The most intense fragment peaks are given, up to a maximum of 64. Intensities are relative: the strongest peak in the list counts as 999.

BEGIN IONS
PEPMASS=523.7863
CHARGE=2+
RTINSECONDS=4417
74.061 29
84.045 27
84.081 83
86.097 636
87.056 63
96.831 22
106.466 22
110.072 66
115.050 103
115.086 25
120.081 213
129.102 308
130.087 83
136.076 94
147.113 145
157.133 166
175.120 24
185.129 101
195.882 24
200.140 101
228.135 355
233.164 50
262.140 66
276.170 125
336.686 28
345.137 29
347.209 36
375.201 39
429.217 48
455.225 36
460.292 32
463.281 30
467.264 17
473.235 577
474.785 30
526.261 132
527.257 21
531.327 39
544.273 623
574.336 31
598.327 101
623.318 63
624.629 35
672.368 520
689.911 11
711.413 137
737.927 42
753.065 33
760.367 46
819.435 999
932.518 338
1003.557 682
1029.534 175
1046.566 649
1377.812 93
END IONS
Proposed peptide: [Carbamyl]-ALFKAPNDK
P(correct): 0.90
Also possible: none in contention
PTMs: carbamylation on the N-terminus; Precursor error: +2.3 ppm; Intensity explained: 73%; Cleavages seen: 7 of 8; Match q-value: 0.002; Observed mass: 1045.558 Da
Peak annotations:
| m/z | ion |
|---|---|
| 819.44 | y7 |
| 1046.57 | precursor |
| 86.10 | immonium L/I |
| 544.27 | y5 |
| 473.24 | y4 |
| 672.37 | y6 |
| 228.14 | b2 |
| 932.52 | y8 |
| 129.10 | y1-H2O |
| 120.08 | immonium F |
| 147.11 | y1 |
| 526.26 | y5-H2O |
| 276.17 | internal-FK |
| 115.05 | b1 |
| 200.14 | a2 |
| 130.09 | y1-NH3 |
| 84.08 | immonium K-NH3 |
| 262.14 | y2 |
| 87.06 | a1 |
| 375.20 | b3 |
| 347.21 | a3 |
| 455.23 | y4-H2O |
| 460.29 | internal-LFKA |
| 574.34 | b5 |
| 336.69 | y6++ |

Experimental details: The sample material stems from Salmonella enterica subsp. enterica serovar Typhimurium str. 14028S. Conditions of this sample: strain: 14028s (NCTC 12023); genotype: wild type; material: whole cell lysate; treatment: growth temperature 20 °C; medium: LB medium. Digestion protease: trypsin. The spectra were recorded on Q Exactive.